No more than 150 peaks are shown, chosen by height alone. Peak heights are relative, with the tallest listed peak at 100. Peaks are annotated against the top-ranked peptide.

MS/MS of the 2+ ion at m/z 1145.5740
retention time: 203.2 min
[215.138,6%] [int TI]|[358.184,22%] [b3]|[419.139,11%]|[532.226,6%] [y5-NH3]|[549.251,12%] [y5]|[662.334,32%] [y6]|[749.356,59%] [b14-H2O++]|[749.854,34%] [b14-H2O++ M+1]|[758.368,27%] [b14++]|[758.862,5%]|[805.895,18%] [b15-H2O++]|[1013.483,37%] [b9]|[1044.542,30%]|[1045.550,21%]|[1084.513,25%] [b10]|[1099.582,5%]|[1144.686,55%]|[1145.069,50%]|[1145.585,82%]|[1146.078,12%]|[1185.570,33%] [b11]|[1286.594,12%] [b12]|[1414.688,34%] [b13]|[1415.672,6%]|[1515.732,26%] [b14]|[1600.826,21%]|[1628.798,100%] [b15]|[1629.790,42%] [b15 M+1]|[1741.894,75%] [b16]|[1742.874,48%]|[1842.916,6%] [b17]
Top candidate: NSRPLENAMATTQTILTSDNI
How sure: 99%
Mods: none
Calculated monoisotopic mass: 2289.1271 Da
Error: +2.8 ppm
Bonds covered: 10 of 20
Organism: Pseudomonas putida
Neutral mass: 2289.133 Da
Residues whose order the peaks leave open: N1-R3, P4-M9, S18-I21

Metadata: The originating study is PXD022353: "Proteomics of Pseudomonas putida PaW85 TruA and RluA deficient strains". Sample source (organism): Pseudomonas putida KT2440. The sample: strain: PaW85 (KT2440 isogenic); material: whole cells; genotype: truA deletion; medium: M9 glucose + casamino acids; time: mid-log phase. Enzymatic digestion was performed using trypsin. Instrument: LTQ Orbitrap XL.